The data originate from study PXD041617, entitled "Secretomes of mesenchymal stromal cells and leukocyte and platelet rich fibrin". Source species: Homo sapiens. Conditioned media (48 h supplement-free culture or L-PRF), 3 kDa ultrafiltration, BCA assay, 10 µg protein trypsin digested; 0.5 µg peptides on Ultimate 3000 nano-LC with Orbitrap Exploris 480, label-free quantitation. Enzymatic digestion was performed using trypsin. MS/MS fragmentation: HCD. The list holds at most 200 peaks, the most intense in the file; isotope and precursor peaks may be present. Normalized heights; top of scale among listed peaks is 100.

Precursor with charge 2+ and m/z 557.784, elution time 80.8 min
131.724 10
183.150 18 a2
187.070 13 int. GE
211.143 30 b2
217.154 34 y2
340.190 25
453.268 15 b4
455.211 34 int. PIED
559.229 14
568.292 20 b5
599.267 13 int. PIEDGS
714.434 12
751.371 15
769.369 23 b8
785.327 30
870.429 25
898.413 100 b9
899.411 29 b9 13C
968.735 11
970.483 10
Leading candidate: IPIEDGSGEVV
Estimated confidence: 0.98
Molecular formula: C48H79N11O19
Calculated monoisotopic mass: 1113.5554 Da
Explained intensity: 68%
Backbone bonds with an ion: 5 of 10
Taxon: Homo sapiens
Measured neutral mass: 1113.553 Da